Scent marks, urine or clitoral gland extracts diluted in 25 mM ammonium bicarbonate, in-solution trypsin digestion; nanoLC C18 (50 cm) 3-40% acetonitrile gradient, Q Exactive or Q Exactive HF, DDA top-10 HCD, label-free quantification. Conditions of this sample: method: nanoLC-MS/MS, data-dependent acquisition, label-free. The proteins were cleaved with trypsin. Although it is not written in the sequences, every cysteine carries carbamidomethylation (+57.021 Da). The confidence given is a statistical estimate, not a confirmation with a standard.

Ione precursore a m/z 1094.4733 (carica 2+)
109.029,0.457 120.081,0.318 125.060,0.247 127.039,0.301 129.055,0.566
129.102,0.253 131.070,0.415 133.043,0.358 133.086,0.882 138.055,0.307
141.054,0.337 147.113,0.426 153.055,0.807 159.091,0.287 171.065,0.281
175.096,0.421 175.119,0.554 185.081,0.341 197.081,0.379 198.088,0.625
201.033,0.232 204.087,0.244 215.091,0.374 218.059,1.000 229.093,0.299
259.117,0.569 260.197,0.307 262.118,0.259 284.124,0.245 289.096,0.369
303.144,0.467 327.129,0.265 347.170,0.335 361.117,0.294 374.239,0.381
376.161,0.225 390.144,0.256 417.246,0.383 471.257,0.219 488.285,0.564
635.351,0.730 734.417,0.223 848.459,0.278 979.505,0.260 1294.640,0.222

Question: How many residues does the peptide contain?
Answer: Number of residues: 19.

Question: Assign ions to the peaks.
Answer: 147.113 is y1 +K; 260.197 is y2 +I; 374.239 is y3 +N; 488.285 is y4 +N; 635.351 is y5 +F; 734.417 is y6 +V; 848.459 is y7 +N; 979.505 is y8 +M; 1294.640 is y11 +SLD; 218.059 is b2 +GC; 289.096 is b3 +A; 390.144 is b4 +T; 129.102 is y1-H2O; 471.257 is y4-NH3; 361.117 is int DMN; 376.161 is int FNN; 120.081 is imm F; 133.043 is imm C(cam)

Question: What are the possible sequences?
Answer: GCATENTCSLDMNVFNNIK (confidence 99%)

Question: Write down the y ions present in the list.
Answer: y1, y2, y3, y4, y5, y6, y7, y8 and y11.